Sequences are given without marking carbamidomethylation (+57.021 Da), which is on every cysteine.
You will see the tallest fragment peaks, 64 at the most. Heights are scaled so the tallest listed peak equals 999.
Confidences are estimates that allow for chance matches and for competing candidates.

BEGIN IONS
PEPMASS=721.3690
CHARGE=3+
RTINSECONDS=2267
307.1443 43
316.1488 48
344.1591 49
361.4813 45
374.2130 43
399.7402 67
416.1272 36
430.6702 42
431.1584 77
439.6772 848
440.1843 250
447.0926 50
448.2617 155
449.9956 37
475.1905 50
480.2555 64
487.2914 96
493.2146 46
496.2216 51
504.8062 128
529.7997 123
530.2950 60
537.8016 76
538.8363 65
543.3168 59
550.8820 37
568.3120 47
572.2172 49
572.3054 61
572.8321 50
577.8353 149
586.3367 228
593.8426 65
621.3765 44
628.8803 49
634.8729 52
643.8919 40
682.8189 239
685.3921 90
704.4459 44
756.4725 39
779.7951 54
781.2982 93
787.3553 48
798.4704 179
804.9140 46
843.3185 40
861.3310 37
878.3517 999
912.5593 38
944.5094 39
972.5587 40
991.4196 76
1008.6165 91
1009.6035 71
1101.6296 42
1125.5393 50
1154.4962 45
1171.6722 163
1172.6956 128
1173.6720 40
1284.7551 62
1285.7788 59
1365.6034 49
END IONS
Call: LKAGDTVIPLYIPQCGECK [99%]
Molecular formula: C95H156N24O29S2; Theoretical neutral mass: 2161.0911 Da; Precursor mass error: -2.8 ppm; Explained intensity: 66%; Neutral mass: 2161.085 Da; Order not fixed by the main ion series: L1-V7, Q14-C15, G16-E17, C18-K19
Fragment ions:
- 878.3517: y(7)
- 439.6772: y(7)++
- 682.8189: y(11)++
- 586.3367: b(11)++
- 798.4704: b(8)
- 1171.6722: b(11)
- 448.2617: b(9)++
- 577.8353: b(11)-NH3++
- 504.8062: b(10)++
- 487.2914: int IPLY
- 781.2982: y(6)
- 1008.6165: b(10)
- 685.3921: b(7)
- 431.1584: y(7)-NH3++
- 991.4196: y(8)
- 399.7402: b(8)++
- 1284.7551: b(12)
- 496.2216: y(8)++
- 475.1905: y(4)-H2O
- 572.2172: int PQCGE
- 316.1488: int DTV
- 568.3120: b(6)-H2O
- 493.2146: y(4)
- 1154.4962: y(9)
- 307.1443: y(2)
- 430.6702: y(7)-H2O++
- 861.3310: y(7)-NH3

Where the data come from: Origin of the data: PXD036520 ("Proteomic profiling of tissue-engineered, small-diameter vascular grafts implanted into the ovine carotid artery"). The material is from Ovis aries. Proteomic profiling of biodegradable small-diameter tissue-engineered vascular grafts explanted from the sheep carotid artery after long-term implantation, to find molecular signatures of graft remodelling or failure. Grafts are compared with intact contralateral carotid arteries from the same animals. The protease here was trypsin. Spectra from timsTOF Pro.